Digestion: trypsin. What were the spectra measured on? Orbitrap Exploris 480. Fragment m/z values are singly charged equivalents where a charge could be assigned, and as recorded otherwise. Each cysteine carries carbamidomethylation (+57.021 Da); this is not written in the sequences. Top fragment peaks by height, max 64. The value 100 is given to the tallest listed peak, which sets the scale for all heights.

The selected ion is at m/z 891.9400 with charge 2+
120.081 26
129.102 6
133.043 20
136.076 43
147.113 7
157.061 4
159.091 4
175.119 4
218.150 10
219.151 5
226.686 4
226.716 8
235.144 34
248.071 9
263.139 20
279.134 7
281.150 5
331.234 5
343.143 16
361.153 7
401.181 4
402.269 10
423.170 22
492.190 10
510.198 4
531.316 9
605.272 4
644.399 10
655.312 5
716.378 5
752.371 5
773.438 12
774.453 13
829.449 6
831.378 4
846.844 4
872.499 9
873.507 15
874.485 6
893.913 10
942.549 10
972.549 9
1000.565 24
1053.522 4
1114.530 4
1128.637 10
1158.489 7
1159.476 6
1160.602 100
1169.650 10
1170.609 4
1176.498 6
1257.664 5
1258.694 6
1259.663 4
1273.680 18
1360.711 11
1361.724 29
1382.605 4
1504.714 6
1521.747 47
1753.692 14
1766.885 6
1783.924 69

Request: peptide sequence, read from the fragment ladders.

Precursor at m/z 891.9400 and 2+, hence neutral mass 1781.865 Da.

Reading from the C-terminal end, the y series starts at water plus a proton (19.018):
y1 147.113: +128.095 = K
y2 218.150: +71.037 = A
y3 331.234: +113.084 = L/I
y4 402.269: +71.035 = A
y5 531.316: +129.047 = E
y6 644.399: +113.083 = L/I
y7 773.438: +129.039 = E
y8 872.499: +99.061 = V
y9 1000.565: +128.066 = Q
y10 1160.602: +160.037 = C(+57.02)
y11 1273.680: +113.078 = L/I
y12 1360.711: +87.031 = S
Beyond the last y ion, up to the whole peptide (MH+): 422.16 = an unresolved gap

b ions: N-terminus first, starting mass one proton (1.007):
b2 263.139: +262.132 = tentatively V + Y, order unknown
b3 423.170: +160.031 = C(+57.02)
b4 510.198: +87.028 = S

Together the steps give (262.132 Da)CSLCQVELEALAK, with each open stretch written as its mass. Leu and Ile weigh the same, so both are written L.

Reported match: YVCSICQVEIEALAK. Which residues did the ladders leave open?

YV accounts for the 262.132 gap (calc. 262.132).
Peptide mass: 1781.869 Da (calculated).

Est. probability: 99%
Peak annotations:
129.102,y1-H2O
133.043,imm C(cam)
136.076,imm Y
147.113,y1
218.150,y2
235.144,a2
248.071,int. CS
263.139,b2
331.234,y3
343.143,int. CSI-H2O
361.153,int. CSI
402.269,y4
423.170,b3
492.190,b4-H2O
510.198,b4
531.316,y5
605.272,b5-H2O
644.399,y6
752.371,y13-NH3 2+
773.438,y7
872.499,y8
1000.565,y9
1160.602,y10
1273.680,y11
1360.711,y12